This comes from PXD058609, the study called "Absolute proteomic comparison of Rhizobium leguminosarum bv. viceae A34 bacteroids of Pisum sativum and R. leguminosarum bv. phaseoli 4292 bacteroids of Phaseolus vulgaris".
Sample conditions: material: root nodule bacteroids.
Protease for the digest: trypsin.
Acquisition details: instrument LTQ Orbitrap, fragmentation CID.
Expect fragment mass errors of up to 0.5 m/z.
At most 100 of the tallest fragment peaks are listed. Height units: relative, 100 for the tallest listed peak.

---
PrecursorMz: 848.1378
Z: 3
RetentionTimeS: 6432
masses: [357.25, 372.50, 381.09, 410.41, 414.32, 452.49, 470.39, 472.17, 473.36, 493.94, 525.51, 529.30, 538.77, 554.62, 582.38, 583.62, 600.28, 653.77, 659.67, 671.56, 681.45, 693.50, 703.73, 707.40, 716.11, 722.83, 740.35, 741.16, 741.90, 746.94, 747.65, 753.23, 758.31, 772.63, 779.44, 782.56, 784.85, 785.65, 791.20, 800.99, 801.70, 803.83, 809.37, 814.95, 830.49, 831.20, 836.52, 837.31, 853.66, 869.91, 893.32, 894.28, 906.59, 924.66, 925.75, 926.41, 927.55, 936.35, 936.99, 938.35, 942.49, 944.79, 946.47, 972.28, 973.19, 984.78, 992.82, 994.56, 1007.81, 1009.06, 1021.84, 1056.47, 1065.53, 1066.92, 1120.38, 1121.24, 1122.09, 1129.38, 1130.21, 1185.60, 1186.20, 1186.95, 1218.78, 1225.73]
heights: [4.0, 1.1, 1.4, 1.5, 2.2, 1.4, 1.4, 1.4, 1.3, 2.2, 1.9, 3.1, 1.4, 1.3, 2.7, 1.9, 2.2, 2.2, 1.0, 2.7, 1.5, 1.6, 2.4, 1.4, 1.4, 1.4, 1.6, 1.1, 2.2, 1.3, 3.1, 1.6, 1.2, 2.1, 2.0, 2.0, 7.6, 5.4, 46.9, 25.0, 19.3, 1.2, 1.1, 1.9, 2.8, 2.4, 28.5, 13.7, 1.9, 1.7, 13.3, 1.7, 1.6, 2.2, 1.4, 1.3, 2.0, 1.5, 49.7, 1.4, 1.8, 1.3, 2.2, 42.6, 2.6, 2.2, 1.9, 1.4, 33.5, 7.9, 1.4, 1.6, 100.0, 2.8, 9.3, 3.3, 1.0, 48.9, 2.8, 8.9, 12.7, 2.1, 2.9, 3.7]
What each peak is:
y11: 1218.78
y14²⁺: 772.63
y15²⁺: 800.99
y16²⁺: 836.52
y17²⁺: 893.32
y18²⁺: 936.99
y19²⁺: 972.28
y20²⁺: 1007.81
y21²⁺: 1065.53
y22²⁺: 1129.38
y23²⁺: 1185.60
y23³⁺: 791.20
b4: 414.32
b5: 529.30
b6: 600.28
b7: 671.56
b13: 1225.73
y22-H2O²⁺: 1120.38
b6-H2O: 582.38
b10-H2O: 924.66
b10-H2O M+1: 925.75
Candidates:
  TALQDAASIAGLLVTTEAMIAEKPK (prob. 99%)
Modifications: none | Formula: C111H192N28O37S | Calculated mass: 2541.3724 Da | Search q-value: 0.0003 | Order not fixed by the main ion series: T1-A2, T15-K25